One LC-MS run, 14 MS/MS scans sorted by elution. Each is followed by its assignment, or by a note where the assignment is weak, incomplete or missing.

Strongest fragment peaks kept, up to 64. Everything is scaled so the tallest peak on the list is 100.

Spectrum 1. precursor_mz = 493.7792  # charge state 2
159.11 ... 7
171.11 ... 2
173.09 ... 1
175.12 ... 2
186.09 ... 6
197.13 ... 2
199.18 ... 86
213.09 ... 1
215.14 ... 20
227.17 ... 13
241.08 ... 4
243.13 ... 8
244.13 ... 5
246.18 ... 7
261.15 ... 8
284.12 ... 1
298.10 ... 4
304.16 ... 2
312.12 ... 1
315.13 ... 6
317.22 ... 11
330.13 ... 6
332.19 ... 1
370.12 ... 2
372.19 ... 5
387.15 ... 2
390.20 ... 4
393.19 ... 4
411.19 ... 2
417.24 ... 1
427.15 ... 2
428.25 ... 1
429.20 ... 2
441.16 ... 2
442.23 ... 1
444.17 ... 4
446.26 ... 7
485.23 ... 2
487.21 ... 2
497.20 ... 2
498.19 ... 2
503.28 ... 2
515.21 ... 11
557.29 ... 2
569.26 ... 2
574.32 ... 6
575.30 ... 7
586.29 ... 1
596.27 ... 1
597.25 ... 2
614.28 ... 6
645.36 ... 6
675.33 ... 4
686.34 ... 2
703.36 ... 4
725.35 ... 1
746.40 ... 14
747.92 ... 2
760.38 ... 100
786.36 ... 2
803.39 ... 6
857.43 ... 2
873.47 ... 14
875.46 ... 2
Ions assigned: nothing assigned
Best hit: unknown

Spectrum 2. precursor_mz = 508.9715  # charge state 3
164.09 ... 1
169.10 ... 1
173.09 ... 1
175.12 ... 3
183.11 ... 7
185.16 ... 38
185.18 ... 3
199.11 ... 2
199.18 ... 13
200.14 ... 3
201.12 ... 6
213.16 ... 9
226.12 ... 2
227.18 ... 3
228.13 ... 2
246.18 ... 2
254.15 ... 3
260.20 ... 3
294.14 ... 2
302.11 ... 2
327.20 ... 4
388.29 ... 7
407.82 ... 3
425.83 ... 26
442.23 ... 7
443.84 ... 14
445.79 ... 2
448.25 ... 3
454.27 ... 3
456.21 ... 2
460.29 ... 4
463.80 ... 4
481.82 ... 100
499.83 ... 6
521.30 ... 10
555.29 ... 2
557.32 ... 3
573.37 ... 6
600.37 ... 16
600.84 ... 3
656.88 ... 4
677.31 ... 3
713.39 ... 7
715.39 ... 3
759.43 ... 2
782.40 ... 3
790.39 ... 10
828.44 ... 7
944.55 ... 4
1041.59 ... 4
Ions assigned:
246.18  y2
388.29  y3
600.37  y5
944.55  y8
1041.59  y9
521.30  y9^2+
656.88  y12^2+
213.16  b2
454.27  b9-H2O^2+
185.16  a2
327.20  PTK internal
442.23  PTKD internal
456.21  KDPD internal
Best hit: VIISAPTKDPDK(me)VK (60%) or VIISAPTKDPD(me)KVK (20%) or VIISAPTKDPDKVK(me) (5%)

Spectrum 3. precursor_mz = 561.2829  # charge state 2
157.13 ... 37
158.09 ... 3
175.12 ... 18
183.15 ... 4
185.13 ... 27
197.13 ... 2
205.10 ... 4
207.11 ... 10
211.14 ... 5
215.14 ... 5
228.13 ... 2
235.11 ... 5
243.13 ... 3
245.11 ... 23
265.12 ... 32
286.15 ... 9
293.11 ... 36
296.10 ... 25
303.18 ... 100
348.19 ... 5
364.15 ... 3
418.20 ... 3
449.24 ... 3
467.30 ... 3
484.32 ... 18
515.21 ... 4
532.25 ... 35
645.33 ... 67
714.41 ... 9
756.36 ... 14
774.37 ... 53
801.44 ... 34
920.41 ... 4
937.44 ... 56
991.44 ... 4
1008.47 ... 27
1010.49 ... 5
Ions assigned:
175.12  y1
303.18  y2
418.20  y3
532.25  y4
645.33  y5
774.37  y6
937.44  y7
1008.47  y8
185.13  b2
348.19  b3
158.09  y1-NH3
286.15  y2-NH3
515.21  y4-NH3
756.36  y6-H2O
920.41  y7-NH3
991.44  y8-NH3
157.13  a2
207.11  AY-CO internal
215.14  EI-CO internal
228.13  IN internal
235.11  AY internal
243.13  EI internal
265.12  YE-CO internal
293.11  YE internal
364.15  AYE internal
Best hit: LAYEINN(deam)QR (98%)

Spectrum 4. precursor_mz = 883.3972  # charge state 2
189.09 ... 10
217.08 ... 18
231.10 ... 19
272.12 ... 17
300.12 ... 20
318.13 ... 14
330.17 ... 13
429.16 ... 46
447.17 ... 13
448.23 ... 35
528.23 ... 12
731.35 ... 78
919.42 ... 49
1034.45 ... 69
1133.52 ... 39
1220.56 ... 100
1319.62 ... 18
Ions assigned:
448.23  y3
731.35  y6
919.42  y8
1034.45  y9
1133.52  y10
1220.56  y11
1319.62  y12
217.08  b2
318.13  b3
447.17  b4
300.12  b3-H2O
429.16  b4-H2O
528.23  b5-H2O
189.09  a2
231.10  ET internal
330.17  TEV internal
Best hit: SETEVSVDSTPADC(cam)VR(me) (55%) or SETEVSVDSTPAD(me)C(cam)VR (35%)

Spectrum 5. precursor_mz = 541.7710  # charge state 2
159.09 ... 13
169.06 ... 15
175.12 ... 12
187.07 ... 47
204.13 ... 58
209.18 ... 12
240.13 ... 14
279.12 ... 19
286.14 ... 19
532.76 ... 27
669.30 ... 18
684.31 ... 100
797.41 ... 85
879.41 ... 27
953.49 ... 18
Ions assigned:
204.13  y2
684.31  y6
797.41  y7
953.49  y9
187.07  b2
286.14  b3
879.41  b8
169.06  b2-H2O
532.76  precursor-H2O^2+
Best hit: EGVISLEEGK plus a sodium ion in place of a proton (+21.982 Da), site not determined (90%)

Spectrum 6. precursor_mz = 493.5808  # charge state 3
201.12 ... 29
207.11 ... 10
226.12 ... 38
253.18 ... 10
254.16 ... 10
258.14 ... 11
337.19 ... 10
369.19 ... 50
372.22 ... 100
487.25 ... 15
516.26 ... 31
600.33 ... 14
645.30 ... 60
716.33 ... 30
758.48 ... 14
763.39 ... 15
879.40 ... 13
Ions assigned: nothing assigned
Best hit: no reliable match

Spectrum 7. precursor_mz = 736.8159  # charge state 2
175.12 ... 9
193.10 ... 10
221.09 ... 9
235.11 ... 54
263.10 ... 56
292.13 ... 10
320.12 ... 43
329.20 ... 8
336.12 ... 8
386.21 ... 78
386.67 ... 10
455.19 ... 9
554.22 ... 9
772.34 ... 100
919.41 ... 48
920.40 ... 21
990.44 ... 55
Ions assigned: nothing assigned
Best hit: none found

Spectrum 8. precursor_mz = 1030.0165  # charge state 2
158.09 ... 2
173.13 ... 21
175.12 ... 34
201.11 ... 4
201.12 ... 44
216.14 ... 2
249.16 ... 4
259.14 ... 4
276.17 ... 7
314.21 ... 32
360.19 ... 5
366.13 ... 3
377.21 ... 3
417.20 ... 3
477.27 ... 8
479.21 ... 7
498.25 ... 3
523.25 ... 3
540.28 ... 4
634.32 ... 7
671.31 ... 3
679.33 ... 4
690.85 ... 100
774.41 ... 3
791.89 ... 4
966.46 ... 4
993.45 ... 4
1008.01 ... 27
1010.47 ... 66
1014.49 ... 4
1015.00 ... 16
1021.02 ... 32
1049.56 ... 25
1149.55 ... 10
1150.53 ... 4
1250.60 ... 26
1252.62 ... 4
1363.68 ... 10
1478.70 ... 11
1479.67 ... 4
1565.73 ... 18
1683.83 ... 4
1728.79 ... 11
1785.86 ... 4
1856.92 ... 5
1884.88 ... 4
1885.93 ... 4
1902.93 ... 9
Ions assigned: nothing assigned
Best hit: no peptide assigned

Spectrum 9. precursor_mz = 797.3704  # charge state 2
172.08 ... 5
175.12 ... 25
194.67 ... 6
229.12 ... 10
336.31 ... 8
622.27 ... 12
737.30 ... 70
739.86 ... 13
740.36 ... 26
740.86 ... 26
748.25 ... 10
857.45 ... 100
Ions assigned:
175.12  y1
857.45  y8
739.86  y13^2+
229.12  b2
622.27  b5
737.30  b6
Best hit: DIELEDPLENTGAR with a sodium ion in place of a proton (+21.982 Da); the site is not settled (40%)

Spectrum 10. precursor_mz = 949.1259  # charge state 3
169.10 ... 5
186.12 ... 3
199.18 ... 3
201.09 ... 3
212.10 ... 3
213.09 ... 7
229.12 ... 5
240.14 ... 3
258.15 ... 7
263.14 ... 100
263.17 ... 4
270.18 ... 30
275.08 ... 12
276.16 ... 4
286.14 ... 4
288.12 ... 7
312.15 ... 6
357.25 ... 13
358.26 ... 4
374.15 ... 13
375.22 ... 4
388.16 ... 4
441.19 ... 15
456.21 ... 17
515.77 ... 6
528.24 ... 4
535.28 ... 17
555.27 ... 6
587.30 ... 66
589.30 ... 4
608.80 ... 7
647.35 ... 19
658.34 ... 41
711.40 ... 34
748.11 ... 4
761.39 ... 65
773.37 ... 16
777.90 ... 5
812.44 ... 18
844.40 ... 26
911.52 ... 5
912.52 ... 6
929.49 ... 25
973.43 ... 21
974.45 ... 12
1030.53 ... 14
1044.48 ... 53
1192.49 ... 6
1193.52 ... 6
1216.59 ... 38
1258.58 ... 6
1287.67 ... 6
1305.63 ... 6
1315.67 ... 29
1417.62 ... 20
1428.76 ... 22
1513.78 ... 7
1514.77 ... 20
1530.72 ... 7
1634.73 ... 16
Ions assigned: nothing assigned
Best hit: unassigned

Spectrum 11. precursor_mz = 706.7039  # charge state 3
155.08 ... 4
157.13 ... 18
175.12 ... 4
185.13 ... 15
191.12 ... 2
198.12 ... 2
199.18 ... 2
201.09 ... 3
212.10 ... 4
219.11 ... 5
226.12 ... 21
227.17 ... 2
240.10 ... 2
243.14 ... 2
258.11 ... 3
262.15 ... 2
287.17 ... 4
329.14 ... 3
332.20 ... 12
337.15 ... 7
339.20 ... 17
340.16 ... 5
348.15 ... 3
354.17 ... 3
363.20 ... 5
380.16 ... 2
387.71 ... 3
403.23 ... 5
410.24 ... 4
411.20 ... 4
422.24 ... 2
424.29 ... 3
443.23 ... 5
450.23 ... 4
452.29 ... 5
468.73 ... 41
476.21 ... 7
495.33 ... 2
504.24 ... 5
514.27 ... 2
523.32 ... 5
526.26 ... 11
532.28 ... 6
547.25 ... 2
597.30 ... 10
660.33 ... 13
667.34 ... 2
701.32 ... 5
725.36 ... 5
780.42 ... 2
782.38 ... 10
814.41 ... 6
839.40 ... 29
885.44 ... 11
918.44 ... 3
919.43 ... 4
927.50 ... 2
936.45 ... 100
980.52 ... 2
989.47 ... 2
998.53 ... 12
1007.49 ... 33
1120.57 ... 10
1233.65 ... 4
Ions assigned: nothing assigned
Best hit: unidentified

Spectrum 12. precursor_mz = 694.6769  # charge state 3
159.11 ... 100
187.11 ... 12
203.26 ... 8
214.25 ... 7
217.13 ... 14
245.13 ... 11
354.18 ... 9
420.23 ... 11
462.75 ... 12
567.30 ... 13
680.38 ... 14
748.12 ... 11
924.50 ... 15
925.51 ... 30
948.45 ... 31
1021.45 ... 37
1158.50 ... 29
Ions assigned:
420.23  y3
567.30  y4
680.38  y5
924.50  y7
462.75  y7^2+
948.45  y15^2+
187.11  b2
1021.45  b9
1158.50  b10
159.11  a2
217.13  PF-CO internal
245.13  PF internal
Best hit: SVSEEFRADHPFLFC(cam)IK (90%)

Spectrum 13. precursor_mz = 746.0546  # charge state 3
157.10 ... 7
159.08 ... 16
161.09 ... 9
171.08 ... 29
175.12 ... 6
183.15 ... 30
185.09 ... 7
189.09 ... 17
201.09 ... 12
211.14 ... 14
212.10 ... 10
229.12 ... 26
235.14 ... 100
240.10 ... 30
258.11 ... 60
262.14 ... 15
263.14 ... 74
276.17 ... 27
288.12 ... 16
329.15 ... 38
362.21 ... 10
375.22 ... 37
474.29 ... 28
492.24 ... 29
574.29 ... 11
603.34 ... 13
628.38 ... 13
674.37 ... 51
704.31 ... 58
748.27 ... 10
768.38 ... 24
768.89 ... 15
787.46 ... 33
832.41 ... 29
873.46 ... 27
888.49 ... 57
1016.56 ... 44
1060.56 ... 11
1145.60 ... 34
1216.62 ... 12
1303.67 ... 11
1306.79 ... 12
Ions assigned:
262.14  y2
375.22  y3
474.29  y4
603.34  y5
674.37  y6
787.46  y7
888.49  y8
1016.56  y9
1145.60  y10
211.14  b2-NH3
Best hit: KVTPMKSTSEEQTIAEVLDK as its M+2 isotope (85%)

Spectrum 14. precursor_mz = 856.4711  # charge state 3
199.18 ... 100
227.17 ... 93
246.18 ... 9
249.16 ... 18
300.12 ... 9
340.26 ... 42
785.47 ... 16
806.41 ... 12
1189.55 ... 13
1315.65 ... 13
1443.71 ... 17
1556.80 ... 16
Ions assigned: nothing assigned
Best hit: unknown

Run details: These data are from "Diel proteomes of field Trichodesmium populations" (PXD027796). Hand-picked colonies rinsed in filtered seawater, collected on 0.2 µm filters and flash frozen; SDS protein extraction, tube-gel trypsin digestion; 4 h C18 nanoLC gradient on a Q Exactive HF, MS1 m/z 380-1280, data-dependent acquisition. The sample: organism: Trichodesmium; material: colonies of mixed morphology; setting: open ocean surface, subtropical Atlantic; extract: SDS protein extract, tryptic digest. Digestion enzyme: trypsin. Data were collected on Q Exactive HF.